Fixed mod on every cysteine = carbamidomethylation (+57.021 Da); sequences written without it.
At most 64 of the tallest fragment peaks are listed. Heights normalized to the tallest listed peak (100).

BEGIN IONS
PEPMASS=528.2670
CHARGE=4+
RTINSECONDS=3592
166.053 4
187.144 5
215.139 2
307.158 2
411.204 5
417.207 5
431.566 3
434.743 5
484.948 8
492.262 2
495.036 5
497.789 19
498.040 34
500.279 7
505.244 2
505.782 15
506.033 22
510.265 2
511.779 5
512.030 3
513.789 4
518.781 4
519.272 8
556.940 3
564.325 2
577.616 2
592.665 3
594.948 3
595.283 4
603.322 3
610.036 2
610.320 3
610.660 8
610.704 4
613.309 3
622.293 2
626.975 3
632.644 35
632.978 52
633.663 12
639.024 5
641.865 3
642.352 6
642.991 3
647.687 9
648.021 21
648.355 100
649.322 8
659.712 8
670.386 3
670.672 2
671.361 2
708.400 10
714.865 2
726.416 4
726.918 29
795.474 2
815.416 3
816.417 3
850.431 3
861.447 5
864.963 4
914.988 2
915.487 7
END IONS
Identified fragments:
ion	m/z
y8^2	434.743
y11^3 +EHD	417.207
y15^3	594.948
y16^3 +I	632.644
b2 +TL	215.139
b7	861.447
a2	187.144
y15^3 isotope	595.283
y16^3 isotope	632.978
Possible peptides:
1. TLIDRFDEHDGPVRGVHF [more likely than not]
Observed mass: 2109.039 Da

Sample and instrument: Sample species: Chlamydomonas reinhardtii. The sample: run type: fraction series; strain: UTEX 90; material: whole-cell native extract; treatment: DSSO crosslinking (0.5 mM, 1 hour); extract: size exclusion chromatography fraction of native extract; fraction: SEC fraction 14. Cleavage enzyme: chymotrypsin. Instrument: Orbitrap Fusion Lumos, CID.